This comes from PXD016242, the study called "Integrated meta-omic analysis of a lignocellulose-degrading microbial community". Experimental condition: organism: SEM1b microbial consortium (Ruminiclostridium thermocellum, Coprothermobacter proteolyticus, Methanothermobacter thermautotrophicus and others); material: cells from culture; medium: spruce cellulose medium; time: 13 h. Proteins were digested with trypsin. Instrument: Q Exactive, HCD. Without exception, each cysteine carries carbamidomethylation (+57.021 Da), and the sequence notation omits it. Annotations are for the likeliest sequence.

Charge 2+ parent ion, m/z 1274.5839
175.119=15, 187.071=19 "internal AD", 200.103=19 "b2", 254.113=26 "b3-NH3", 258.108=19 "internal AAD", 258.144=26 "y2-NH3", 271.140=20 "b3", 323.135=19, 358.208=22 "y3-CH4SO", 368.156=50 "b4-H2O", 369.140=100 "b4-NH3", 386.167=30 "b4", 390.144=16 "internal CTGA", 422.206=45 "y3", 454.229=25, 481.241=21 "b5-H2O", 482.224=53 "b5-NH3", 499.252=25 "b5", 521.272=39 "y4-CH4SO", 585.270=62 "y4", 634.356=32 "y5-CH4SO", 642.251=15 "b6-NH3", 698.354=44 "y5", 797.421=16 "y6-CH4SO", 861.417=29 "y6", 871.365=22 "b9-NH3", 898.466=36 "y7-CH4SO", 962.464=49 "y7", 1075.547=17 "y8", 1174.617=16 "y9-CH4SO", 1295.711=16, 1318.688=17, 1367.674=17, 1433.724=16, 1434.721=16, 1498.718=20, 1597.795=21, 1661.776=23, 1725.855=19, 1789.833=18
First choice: QAADLCTGAYMQYITYLYM[Oxidation]QK (prob. 0.99)
PTMs: oxidation on M19
Monoisotopic mass: 2547.1484 Da
Share of listed intensity explained: 78%
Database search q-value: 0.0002
Protein match: Aminotransferase, class I (COPRO5265_0556, B5Y814)
Location: 270-290
Protein's organism: Coprothermobacter proteolyticus